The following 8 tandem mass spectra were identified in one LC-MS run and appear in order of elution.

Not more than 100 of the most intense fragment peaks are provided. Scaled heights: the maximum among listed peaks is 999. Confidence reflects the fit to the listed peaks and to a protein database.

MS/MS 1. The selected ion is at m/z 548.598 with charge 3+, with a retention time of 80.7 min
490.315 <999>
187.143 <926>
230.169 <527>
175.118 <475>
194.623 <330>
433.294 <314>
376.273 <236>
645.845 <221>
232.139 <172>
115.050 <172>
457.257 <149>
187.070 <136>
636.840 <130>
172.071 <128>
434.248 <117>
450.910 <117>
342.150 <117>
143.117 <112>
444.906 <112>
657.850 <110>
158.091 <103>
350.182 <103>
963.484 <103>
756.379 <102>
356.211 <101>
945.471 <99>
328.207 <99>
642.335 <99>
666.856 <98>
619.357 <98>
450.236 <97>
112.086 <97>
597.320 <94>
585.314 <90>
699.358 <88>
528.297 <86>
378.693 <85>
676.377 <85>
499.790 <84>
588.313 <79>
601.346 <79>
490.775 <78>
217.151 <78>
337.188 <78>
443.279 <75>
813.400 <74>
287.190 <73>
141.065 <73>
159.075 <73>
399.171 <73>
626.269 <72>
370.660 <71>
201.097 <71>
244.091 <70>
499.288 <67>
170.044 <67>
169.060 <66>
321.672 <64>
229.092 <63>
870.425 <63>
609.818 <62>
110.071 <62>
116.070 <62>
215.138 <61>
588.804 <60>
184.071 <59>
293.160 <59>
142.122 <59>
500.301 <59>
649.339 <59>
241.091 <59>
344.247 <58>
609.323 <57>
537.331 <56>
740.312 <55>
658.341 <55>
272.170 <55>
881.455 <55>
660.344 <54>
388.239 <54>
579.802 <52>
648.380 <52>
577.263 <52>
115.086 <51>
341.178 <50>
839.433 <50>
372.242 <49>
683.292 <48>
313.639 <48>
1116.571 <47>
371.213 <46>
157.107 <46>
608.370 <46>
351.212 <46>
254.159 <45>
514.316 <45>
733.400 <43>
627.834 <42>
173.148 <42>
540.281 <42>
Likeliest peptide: [TMT6plex]-GS[Phospho]TAGGGGGGGEGGK[TMT6plex]
Estimated probability: 85%
Competing matches: [TMT6plex]-GST[Phospho]AGGGGGGGEGGK[TMT6plex] [15%]
Bond coverage: 10 of 14 | Order not fixed by the main ion series: S2-A4
Fragment assignments (first sequence): 172.071 = internal GGG | 217.151 = y2^2 | 229.092 = internal GGGG | 230.169 = whole tag | 244.091 = internal GGE | 287.190 = b1 | 356.211 = b2-H3PO4 | 376.273 = y1 | 433.294 = y2 | 457.257 = b3-H3PO4 | 490.315 = y3 | 528.297 = b4-H3PO4 | 585.314 = b5-H3PO4 | 601.346 = y4-H2O | 619.357 = y4 | 626.269 = b4 | 642.335 = b6-H3PO4 | 676.377 = y5 | 683.292 = b5 | 699.358 = b7-H3PO4 | 733.400 = y6 | 740.312 = b6 | 756.379 = b8-H3PO4 | 813.400 = b9-H3PO4 | 870.425 = b10-H3PO4

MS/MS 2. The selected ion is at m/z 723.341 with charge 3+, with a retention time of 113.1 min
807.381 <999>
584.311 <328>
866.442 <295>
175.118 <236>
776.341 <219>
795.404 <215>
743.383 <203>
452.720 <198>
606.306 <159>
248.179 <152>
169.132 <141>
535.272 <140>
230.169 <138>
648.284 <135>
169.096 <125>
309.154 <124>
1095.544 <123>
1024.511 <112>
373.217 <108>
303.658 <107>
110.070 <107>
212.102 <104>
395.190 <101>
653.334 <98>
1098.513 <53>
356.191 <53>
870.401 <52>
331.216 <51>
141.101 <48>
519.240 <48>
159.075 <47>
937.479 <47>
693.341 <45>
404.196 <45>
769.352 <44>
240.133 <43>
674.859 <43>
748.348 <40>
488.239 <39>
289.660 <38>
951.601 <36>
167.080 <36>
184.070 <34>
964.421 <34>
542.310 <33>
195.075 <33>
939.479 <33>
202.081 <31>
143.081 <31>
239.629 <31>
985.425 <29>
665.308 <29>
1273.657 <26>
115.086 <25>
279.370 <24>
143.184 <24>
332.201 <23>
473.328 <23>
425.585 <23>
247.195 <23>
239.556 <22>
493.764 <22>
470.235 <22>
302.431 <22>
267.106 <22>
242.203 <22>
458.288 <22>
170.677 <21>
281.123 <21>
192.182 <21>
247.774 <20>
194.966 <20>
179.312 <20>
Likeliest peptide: [TMT6plex]-TM[Oxidation]GASNPAASAAAAS[Phospho]PNPTR
Estimated probability: 99%
Competing matches: -
Bond coverage: 9 of 19 | Order not fixed by the main ion series: M2-G3, P7-A11, A12-S15, P16-N17, P18-T19
Fragment assignments: 115.086 = internal AA-CO | 141.101 = internal PA-CO | 143.081 = internal AA | 159.075 = internal AS | 169.096 = internal PA | 175.118 = y1 | 184.070 = internal SN-H2O | 202.081 = internal SN | 212.102 = internal NP | 230.169 = whole tag | 240.133 = internal PAA | 309.154 = internal PNP | 331.216 = b1 | 356.191 = y3-NH3 | 373.217 = y3 | 470.235 = y4-NH3 | 535.272 = b3 | 542.310 = b4-CH4SO | 584.311 = y5 | 606.306 = b4 | 653.334 = y6-H3PO4 | 693.341 = b5 | 743.383 = b6-CH4SO | 795.404 = y8-H3PO4 | 807.381 = b6 | 866.442 = y9-H3PO4 | 870.401 = y19-H3PO4^2 | 937.479 = y10-H3PO4 | 964.421 = y9 | 1024.511 = y11-H3PO4 | 1095.544 = y12-H3PO4

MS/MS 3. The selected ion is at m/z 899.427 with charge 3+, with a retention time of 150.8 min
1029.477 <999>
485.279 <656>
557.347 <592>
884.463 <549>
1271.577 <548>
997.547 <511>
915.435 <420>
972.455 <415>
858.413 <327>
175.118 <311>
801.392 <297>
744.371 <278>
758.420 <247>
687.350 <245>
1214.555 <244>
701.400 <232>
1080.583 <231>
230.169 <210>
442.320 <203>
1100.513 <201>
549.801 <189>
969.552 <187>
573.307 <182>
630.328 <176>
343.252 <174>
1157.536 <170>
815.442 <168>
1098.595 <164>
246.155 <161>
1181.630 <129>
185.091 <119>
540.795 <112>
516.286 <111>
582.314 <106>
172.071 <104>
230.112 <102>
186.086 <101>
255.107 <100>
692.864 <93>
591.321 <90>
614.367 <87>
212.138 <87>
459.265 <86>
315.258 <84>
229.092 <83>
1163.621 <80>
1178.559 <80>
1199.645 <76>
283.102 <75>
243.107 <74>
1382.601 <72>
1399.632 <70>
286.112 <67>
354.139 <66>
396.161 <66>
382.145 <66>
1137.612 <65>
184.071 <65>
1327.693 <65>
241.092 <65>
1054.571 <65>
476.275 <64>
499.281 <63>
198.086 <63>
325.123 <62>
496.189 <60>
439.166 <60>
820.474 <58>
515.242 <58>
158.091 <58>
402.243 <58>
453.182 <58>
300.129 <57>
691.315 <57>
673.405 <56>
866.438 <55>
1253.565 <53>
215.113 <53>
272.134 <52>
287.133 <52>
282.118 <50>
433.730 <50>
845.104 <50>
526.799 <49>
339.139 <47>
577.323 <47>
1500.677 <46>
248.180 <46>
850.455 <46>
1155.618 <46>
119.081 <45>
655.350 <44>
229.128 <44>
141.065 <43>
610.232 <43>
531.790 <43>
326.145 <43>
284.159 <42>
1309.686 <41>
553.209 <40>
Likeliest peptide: [TMT6plex]-LVDGSGGS[Phospho]LTTQGGGAGGGGGGGGGGGGVAR
Estimated probability: 99%
Competing matches: -
Bond coverage: 27 of 30 | Order not fixed by the main ion series: S8-T10, G28-V29
Fragment assignments: 158.091 = y1-NH3 | 172.071 = internal GGG | 175.118 = y1 | 186.086 = internal QG | 229.092 = internal GGGG | 229.128 = y2-NH3 | 230.112 = internal TQ | 230.169 = whole tag | 243.107 = internal QGG | 246.155 = y2 | 287.133 = internal TQG | 300.129 = internal QGGG | 315.258 = a1 | 343.252 = b1 | 402.243 = y4 | 442.320 = b2 | 459.265 = y5 | 515.242 = y15^2 | 516.286 = y6 | 557.347 = b3 | 573.307 = y7 | 614.367 = b4 | 630.328 = y8 | 673.405 = a5 | 687.350 = y9 | 701.400 = b5 | 744.371 = y10 | 758.420 = b6 | 801.392 = y11 | 815.442 = b7 | 858.413 = y12 | 884.463 = b8-H3PO4 | 915.435 = y13 | 972.455 = y14 | 997.547 = b9-H3PO4 | 1029.477 = y15 | 1098.595 = b10-H3PO4 | 1100.513 = y16 | 1157.536 = y17 | 1178.559 = b10-H2O | 1199.645 = b11-H3PO4 | 1214.555 = y18 | 1271.577 = y19 | 1327.693 = b12-H3PO4 | 1382.601 = y20-NH3 | 1399.632 = y20 | 1500.677 = y21

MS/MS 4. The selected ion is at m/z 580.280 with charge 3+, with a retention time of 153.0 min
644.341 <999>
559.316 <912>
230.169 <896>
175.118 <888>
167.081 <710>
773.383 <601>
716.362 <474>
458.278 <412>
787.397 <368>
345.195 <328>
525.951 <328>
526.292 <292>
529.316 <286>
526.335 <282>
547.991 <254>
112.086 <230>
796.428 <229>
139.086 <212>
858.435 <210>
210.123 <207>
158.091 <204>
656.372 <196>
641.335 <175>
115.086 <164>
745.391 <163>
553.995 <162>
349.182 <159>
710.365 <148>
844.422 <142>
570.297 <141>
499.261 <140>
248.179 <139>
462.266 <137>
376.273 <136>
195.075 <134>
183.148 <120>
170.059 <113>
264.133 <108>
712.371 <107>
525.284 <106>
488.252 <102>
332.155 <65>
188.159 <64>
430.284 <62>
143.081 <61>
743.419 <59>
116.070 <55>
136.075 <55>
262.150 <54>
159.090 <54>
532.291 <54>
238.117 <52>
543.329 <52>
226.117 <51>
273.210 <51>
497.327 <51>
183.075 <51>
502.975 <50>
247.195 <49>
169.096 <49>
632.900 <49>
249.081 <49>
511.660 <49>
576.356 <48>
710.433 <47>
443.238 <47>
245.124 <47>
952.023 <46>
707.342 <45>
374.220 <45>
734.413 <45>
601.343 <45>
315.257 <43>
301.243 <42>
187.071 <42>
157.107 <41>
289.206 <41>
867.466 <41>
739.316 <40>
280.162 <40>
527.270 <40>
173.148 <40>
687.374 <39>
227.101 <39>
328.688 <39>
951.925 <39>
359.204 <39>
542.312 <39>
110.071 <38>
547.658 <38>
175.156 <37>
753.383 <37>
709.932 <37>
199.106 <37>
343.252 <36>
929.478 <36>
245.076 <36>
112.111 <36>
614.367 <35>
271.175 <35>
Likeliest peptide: [TMT6plex]-DIADEAAS[Phospho]PPISSR with an M+1 precursor
Estimated probability: 90%
Competing matches: -
Bond coverage: 12 of 13 | Order not fixed by the main ion series: A7-S8
Fragment assignments: 112.086 = imm(R-NH3) | 157.107 = y1-H2O | 158.091 = y1-NH3 | 175.118 = y1 | 230.169 = whole tag | 245.124 = y2-NH3 | 262.150 = y2 | 280.162 = y5^2 | 328.688 = y6^2 | 332.155 = y3-NH3 | 345.195 = b1 | 349.182 = y3 | 430.284 = a2 | 458.278 = b2 | 462.266 = y4 | 529.316 = b3 | 559.316 = y5 | 644.341 = b4 | 656.372 = y6 | 745.391 = a5 | 773.383 = b5 | 796.428 = y8-H3PO4 | 844.422 = b6 | 867.466 = y9-H3PO4

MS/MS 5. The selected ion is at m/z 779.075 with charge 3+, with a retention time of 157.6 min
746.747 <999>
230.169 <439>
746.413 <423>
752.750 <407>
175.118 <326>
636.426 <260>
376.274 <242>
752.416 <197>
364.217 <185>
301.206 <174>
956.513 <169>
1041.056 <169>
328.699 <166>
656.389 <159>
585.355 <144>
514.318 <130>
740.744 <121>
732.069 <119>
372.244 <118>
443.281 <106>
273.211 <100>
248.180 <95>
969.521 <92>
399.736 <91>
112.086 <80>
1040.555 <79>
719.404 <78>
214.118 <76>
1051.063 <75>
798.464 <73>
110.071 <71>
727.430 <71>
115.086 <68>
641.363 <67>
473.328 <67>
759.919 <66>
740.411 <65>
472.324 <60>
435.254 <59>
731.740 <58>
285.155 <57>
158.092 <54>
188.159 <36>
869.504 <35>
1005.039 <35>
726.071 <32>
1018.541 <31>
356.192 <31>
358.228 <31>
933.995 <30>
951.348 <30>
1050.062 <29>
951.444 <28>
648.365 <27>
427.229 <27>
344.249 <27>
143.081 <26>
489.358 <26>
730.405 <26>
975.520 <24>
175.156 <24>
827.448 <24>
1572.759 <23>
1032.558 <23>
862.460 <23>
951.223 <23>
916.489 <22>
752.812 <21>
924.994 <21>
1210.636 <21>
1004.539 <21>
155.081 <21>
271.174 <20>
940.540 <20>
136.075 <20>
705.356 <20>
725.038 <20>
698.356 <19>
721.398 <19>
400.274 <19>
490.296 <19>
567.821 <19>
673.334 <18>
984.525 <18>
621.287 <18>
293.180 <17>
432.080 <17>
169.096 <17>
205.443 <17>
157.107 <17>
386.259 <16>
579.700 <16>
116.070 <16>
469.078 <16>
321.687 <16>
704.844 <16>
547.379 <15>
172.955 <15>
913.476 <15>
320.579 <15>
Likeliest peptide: [TMT6plex]-AAAAAAAAAAAGGRPGT[Phospho]AGTTTIR
Estimated probability: 99%
Competing matches: -
Bond coverage: 15 of 23 | Order not fixed by the main ion series: A11-R14, P15-T17, G19-T20, T21-I23
Fragment assignments: 112.086 = imm(R-NH3) | 157.107 = y1-H2O | 158.092 = y1-NH3 | 175.118 = y1 | 214.118 = internal AAA | 230.169 = whole tag | 271.174 = y2-NH3 | 273.211 = a1 | 285.155 = internal AAAA | 301.206 = b1 | 344.249 = a2 | 372.244 = b2 | 443.281 = b3 | 490.296 = y4 | 514.318 = b4 | 585.355 = b5 | 641.363 = b14^2 | 648.365 = y6 | 656.389 = b6 | 719.404 = y7 | 727.430 = b7 | 746.413 = parent-H3PO4^3 | 746.747 = parent-H3PO4^3 isotope | 759.919 = b17-H3PO4^2 | 798.464 = b8 | 862.460 = y20-H3PO4^2 | 869.504 = b9 | 924.994 = b21-H3PO4^2 | 940.540 = b10 | 956.513 = y10-H3PO4 | 975.520 = b22-H3PO4^2

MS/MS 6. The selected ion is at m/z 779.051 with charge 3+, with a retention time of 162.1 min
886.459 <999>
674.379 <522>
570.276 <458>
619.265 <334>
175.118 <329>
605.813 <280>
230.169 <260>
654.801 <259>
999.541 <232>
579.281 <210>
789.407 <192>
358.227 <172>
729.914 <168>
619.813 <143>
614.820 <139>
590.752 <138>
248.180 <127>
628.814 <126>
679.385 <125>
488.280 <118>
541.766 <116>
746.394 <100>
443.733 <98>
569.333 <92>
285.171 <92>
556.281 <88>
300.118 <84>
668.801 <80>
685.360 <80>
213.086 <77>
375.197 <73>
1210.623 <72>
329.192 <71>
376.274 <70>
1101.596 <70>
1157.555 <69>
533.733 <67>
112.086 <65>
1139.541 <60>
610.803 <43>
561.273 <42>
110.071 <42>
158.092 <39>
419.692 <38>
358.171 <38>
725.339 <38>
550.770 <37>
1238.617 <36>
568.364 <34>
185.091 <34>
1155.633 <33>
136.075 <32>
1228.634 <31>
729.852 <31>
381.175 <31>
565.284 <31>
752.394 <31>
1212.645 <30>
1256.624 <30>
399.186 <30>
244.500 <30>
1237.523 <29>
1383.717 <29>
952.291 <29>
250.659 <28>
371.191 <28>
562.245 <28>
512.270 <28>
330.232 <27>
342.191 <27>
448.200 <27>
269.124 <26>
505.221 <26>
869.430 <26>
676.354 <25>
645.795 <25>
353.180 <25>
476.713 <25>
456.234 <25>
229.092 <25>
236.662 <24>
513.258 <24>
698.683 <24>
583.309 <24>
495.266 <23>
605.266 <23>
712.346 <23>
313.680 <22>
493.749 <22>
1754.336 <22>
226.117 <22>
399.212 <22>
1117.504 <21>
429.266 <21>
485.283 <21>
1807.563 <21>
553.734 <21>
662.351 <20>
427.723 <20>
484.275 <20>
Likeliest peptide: [TMT6plex]-RNS[Phospho]GGGGGGGGGGVLPDSVLAER
Estimated probability: 99%
Competing matches: -
Bond coverage: 16 of 22 | Order not fixed by the main ion series: R1-N2, S3-G6, S18-V19, A21-E22
Fragment assignments: 112.086 = imm(R-NH3) | 158.092 = y1-NH3 | 175.118 = y1 | 185.091 = internal PD-CO | 213.086 = internal PD | 229.092 = internal GGGG | 230.169 = whole tag | 250.659 = b2^2 | 285.171 = b3-H3PO4^2 | 300.118 = internal PDS | 313.680 = b4-H3PO4^2 | 342.191 = b5-H3PO4^2 | 358.171 = y3-NH3 | 375.197 = y3 | 399.186 = internal PDSV | 399.212 = b7-H3PO4^2 | 419.692 = b6^2 | 427.723 = b8-H3PO4^2 | 443.733 = y8^2 | 448.200 = b7^2 | 456.234 = b9-H3PO4^2 | 476.713 = b8^2 | 488.280 = y4 | 505.221 = b9^2 | 512.270 = internal PDSVL | 513.258 = b11-H3PO4^2 | 533.733 = b10^2 | 541.766 = b12-H3PO4^2 | 553.734 = b11-NH3^2 | 562.245 = b11^2 | 569.333 = b3-H3PO4 | 570.276 = b13-H3PO4^2 | 583.309 = internal PDSVLA | 590.752 = b12^2 | 619.265 = b13^2 | 619.813 = b14-H3PO4^2 | 668.801 = b14^2 | 674.379 = y6 | 676.354 = b15-H3PO4^2 | 725.339 = b15^2 | 746.394 = parent-H3PO4^3 | 789.407 = y7 | 869.430 = y8-NH3 | 886.459 = y8 | 999.541 = y9 | 1139.541 = b13-H3PO4 | 1155.633 = y11 | 1212.645 = y12 | 1237.523 = b13 | 1238.617 = b14-H3PO4 | 1383.717 = y15

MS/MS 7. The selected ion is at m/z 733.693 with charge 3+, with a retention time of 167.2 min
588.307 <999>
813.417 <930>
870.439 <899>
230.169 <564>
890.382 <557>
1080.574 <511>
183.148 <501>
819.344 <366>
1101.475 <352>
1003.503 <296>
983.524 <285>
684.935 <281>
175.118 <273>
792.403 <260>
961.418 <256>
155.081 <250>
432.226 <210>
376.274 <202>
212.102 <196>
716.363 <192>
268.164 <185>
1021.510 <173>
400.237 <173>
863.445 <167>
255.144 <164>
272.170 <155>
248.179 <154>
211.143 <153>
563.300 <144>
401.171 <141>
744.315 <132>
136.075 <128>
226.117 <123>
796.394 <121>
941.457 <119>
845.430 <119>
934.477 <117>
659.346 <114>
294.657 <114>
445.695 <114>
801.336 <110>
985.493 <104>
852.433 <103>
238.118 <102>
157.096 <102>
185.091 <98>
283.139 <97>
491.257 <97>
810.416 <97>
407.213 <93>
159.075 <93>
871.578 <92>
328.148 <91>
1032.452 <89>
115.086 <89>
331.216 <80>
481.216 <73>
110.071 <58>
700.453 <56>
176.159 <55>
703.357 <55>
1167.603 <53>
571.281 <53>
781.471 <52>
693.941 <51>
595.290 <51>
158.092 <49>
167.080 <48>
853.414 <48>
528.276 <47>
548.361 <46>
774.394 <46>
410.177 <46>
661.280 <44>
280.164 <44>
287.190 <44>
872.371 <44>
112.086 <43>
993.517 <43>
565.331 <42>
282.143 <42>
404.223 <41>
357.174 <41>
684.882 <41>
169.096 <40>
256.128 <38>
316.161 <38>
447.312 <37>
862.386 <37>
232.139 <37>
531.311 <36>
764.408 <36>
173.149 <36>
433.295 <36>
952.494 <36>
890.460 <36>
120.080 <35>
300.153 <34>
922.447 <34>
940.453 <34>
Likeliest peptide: [TMT6plex]-TS[Phospho]YTGAAASPLGPGAPSATGR
Estimated probability: 98%
Competing matches: -
Bond coverage: 17 of 20 | Order not fixed by the main ion series: S2-Y3, T4-G5, A18-T19
Fragment assignments: 112.086 = imm(R-NH3) | 136.075 = imm(Y) | 155.081 = internal GP | 157.096 = internal SP-CO | 158.092 = y1-NH3 | 159.075 = internal TG | 167.080 = internal SP-H2O | 169.096 = internal AP | 175.118 = y1 | 183.148 = internal PL-CO | 185.091 = internal SP | 211.143 = internal PL | 212.102 = internal GPG | 226.117 = internal PGA | 230.169 = whole tag | 232.139 = y2 | 238.118 = internal ASP-H2O | 256.128 = internal ASP | 268.164 = internal PLG | 283.139 = internal GPGA | 294.657 = y6^2 | 316.161 = y3-NH3 | 331.216 = b1 | 357.174 = internal PSAT | 400.237 = b2-H3PO4 | 404.223 = y4 | 407.213 = y9^2 | 491.257 = y5 | 563.300 = b3-H3PO4 | 571.281 = y6-NH3 | 588.307 = y6 | 659.346 = y7 | 661.280 = b3 | 716.363 = y8 | 744.315 = b4-H2O | 792.403 = b6-H3PO4 | 796.394 = y9-NH3 | 801.336 = b5-H2O | 813.417 = y9 | 819.344 = b5 | 852.433 = y10-H2O | 853.414 = y10-NH3 | 862.386 = a6 | 863.445 = b7-H3PO4 | 870.439 = y10 | 872.371 = b6-H2O | 890.382 = b6 | 934.477 = b8-H3PO4 | 961.418 = b7 | 983.524 = y11 | 1021.510 = b9-H3PO4 | 1032.452 = b8 | 1080.574 = y12 | 1101.475 = b9-H2O | 1167.603 = y13

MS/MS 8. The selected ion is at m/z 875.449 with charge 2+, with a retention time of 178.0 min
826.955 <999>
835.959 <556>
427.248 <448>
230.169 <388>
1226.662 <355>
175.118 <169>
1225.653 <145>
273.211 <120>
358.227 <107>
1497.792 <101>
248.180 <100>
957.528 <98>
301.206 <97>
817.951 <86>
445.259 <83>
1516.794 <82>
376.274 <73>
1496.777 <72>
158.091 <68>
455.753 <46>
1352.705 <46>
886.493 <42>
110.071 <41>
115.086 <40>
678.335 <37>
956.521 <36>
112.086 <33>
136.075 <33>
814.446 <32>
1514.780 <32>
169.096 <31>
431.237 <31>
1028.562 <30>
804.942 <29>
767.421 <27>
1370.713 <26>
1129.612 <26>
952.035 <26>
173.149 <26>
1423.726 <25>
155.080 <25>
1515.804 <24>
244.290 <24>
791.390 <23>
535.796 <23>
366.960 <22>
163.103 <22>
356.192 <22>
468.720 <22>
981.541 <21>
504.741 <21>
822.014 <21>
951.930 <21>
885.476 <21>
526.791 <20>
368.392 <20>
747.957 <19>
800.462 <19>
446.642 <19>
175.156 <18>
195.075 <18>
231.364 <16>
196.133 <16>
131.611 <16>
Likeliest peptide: [TMT6plex]-AGS[Phospho]PTAAAAAAAVAAGGR
Estimated probability: 90%
Competing matches: -
Bond coverage: 8 of 17 | Order not fixed by the main ion series: P4-A6, A9-V13, A14-G17
Fragment assignments: 112.086 = imm(R-NH3) | 158.091 = y1-NH3 | 175.118 = y1 | 230.169 = whole tag | 273.211 = a1 | 301.206 = b1 | 358.227 = b2 | 427.248 = b3-H3PO4 | 431.237 = y5 | 767.421 = b7-H3PO4 | 814.446 = y10 | 885.476 = y11 | 956.521 = y12 | 1225.653 = y15

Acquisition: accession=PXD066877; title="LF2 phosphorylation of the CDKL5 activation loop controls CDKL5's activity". The specimen is from Chlamydomonas reinhardtii. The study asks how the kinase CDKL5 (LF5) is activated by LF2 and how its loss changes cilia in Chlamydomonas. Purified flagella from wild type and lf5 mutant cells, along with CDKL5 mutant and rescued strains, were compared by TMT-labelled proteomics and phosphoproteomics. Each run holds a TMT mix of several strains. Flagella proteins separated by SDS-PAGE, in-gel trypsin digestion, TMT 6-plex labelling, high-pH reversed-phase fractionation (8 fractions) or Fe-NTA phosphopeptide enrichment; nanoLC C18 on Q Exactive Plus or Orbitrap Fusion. Sample details: method: TMT 6-plex, Q Exactive Plus. Proteolytic enzyme: trypsin. Fragmented using HCD.